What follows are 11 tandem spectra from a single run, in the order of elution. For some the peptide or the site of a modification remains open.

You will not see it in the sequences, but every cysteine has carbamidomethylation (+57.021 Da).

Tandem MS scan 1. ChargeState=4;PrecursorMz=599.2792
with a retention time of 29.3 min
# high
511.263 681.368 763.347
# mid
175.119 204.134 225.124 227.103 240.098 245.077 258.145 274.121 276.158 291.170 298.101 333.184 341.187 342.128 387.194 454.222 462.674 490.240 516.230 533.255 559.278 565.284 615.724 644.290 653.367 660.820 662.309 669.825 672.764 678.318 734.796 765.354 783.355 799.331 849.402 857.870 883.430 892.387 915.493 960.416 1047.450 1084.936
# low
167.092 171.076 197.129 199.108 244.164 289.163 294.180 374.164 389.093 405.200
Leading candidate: ELQHSTSTKVDEFETEQEEK
Conf.: 90%
Order not fixed by the main ion series: E1-S7, T8-E12, E19-K20
Marked peaks: y2 276.158 | y3 405.200 | y4 533.255 | y5 662.309 | y6 763.347 | y7 892.387 | b7 783.355 | b12^2 678.318 | y2-H2O 258.145 | y3-H2O 387.194 | y4-NH3 516.230 | y5-H2O 644.290 | b2-H2O 225.124 | b4-H2O 490.240 | b7-H2O 765.354 | b12-NH3^2 669.825

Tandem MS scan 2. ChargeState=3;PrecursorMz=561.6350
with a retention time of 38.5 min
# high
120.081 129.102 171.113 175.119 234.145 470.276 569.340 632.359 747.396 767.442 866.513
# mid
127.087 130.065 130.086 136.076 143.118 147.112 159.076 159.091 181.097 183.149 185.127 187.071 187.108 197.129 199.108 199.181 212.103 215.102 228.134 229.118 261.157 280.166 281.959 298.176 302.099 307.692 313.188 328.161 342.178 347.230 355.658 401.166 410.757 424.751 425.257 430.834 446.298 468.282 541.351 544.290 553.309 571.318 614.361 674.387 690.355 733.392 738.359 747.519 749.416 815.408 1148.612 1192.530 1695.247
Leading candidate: unidentified

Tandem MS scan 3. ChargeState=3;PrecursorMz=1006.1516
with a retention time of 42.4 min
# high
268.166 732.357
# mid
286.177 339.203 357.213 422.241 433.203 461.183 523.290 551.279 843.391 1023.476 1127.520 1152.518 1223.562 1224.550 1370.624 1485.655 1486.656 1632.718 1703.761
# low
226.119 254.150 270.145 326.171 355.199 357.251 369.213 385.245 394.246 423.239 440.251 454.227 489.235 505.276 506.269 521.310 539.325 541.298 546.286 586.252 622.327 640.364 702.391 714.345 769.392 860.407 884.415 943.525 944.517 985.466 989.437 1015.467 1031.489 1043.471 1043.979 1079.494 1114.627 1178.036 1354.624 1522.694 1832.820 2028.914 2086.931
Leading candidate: unassigned

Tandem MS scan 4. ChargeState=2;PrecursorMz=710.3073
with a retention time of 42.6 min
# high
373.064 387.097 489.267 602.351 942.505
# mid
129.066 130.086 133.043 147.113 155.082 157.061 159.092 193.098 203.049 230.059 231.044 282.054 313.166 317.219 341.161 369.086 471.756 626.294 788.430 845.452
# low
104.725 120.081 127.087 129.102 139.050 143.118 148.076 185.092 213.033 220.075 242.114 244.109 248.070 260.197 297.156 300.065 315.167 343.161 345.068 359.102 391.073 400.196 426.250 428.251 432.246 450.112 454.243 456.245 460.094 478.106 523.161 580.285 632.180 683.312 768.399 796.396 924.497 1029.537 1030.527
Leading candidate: no reliable match

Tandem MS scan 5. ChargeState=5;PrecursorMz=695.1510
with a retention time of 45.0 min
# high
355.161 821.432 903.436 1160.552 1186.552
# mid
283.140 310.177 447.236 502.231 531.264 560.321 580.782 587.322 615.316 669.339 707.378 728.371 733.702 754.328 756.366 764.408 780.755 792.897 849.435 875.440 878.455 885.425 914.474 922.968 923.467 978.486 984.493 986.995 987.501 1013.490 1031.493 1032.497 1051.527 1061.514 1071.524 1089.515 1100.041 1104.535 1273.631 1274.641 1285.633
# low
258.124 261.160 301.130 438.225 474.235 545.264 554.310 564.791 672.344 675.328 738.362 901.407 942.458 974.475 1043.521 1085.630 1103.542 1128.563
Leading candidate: not identified

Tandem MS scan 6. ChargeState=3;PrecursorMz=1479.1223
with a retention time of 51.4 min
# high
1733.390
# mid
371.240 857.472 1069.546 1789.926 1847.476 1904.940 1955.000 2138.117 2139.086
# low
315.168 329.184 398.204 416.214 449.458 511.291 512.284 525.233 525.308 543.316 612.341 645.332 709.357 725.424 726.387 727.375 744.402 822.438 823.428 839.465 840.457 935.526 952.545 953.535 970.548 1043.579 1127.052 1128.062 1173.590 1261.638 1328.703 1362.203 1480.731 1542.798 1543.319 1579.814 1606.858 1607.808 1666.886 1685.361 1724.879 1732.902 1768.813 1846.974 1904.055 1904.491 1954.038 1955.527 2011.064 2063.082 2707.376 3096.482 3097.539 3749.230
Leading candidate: unassigned

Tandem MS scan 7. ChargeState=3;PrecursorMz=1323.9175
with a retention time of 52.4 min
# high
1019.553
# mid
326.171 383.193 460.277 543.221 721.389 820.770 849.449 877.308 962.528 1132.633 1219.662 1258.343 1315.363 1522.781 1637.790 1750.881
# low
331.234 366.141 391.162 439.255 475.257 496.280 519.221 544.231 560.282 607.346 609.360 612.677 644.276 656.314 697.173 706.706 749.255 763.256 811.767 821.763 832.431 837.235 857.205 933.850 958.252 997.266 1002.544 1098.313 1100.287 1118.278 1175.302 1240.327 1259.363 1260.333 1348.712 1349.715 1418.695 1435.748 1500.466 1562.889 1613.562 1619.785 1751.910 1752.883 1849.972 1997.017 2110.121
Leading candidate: no peptide assigned

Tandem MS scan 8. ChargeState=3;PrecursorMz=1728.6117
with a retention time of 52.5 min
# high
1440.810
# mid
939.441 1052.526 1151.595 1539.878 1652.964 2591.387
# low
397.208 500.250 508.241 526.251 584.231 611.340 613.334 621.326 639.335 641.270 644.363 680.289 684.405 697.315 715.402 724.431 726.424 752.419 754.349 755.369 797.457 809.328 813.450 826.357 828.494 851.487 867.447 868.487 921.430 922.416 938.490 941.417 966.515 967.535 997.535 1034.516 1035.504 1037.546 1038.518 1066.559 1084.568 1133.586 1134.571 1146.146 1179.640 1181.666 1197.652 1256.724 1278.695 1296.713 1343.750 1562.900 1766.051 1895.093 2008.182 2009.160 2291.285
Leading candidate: no confident match

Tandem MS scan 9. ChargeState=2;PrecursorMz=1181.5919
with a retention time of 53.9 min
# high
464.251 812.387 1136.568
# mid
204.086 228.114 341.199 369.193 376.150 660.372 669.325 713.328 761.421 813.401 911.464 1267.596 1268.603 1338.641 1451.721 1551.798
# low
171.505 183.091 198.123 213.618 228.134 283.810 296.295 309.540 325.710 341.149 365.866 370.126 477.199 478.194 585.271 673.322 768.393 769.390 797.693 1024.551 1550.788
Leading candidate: no reliable match

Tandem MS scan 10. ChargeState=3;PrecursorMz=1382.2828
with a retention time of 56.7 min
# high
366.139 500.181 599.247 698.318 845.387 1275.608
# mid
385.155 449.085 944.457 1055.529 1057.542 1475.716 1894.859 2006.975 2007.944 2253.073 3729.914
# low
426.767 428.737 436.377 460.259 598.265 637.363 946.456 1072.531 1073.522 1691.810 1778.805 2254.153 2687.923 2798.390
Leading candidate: unassigned

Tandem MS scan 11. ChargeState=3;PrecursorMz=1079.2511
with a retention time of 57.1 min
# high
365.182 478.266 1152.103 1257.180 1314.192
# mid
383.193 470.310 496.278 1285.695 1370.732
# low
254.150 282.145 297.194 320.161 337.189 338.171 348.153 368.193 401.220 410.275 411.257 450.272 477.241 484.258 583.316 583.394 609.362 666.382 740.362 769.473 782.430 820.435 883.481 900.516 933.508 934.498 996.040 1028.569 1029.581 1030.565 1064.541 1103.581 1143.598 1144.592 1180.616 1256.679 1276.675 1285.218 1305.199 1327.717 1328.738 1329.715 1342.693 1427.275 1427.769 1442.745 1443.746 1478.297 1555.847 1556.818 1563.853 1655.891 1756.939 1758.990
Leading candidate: no peptide assigned

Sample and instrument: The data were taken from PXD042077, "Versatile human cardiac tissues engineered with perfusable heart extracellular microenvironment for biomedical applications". In terms of species, the sample is from Sus scrofa domesticus. Decellularized porcine heart extracellular matrix (HEM) hydrogel, used as a scaffold for engineered human cardiac tissues, was profiled by bottom-up proteomics. The design tests reproducibility across production batches from one donor (A#1–A#3) and across different donor hearts (A, B, C). Recorded for this sample: material: decellularized heart extracellular matrix hydrogel. The peptides result from digestion with trypsin. Run on Q Exactive HF, fragmented with HCD.